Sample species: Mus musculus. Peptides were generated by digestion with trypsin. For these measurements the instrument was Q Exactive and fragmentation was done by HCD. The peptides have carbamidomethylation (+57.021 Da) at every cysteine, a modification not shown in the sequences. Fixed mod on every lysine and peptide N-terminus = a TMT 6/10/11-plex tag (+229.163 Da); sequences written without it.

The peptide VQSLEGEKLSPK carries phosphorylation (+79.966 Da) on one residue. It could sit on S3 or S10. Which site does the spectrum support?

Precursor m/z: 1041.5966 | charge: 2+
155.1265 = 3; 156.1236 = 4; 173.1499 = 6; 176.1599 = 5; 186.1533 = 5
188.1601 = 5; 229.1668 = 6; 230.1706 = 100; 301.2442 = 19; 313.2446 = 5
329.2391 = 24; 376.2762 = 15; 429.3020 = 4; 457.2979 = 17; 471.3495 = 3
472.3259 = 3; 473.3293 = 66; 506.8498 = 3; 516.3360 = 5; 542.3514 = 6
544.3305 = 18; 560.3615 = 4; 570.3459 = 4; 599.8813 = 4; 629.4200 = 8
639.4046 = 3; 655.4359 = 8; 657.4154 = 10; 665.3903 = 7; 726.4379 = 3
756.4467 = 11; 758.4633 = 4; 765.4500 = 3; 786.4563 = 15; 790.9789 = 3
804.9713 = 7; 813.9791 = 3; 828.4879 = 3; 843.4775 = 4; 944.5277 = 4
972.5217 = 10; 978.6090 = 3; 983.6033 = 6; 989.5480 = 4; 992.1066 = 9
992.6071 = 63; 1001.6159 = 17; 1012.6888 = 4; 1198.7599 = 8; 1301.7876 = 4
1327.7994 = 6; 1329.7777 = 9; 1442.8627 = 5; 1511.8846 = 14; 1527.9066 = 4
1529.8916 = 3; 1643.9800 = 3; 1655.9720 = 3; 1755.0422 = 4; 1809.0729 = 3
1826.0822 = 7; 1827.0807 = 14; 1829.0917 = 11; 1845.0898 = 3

Ion evidence (b3+ at 544.3305, b4+ at 657.4154 and b5+ at 786.4563) fits S10, not S3. The site is S10: VQSLEGEKLS[Phospho]PK.

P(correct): 99%
Fragment annotation: 230.1706 = tag ion | 301.2442 = a1+ | 329.2391 = b1+ | 376.2762 = y1+ | 429.3020 = a2+ | 457.2979 = b2+ | 471.3495 = internal KL | 473.3293 = y2+ | 516.3360 = a3+ | 542.3514 = y3-H3PO4+ | 544.3305 = b3+ | 599.8813 = y7-H3PO4++ | 629.4200 = a4+ | 639.4046 = b4-H2O+ | 655.4359 = y4-H3PO4+ | 657.4154 = b4+ | 665.3903 = b8++ | 756.4467 = b10-H3PO4++ | 758.4633 = a5+ | 786.4563 = b5+ | 804.9713 = b11-H3PO4++ | 828.4879 = y11-H3PO4++ | 843.4775 = b6+ | 944.5277 = a7+ | 972.5217 = b7+ | 992.6071 = precursor-H3PO4++ | 1012.6888 = y5-H3PO4+ | 1198.7599 = y7-H3PO4+ | 1301.7876 = a8+ | 1327.7994 = y8-H3PO4+ | 1329.7777 = b8+ | 1442.8627 = b9+ | 1511.8846 = b10-H3PO4+ | 1527.9066 = y10-H3PO4+ | 1655.9720 = y11-H3PO4+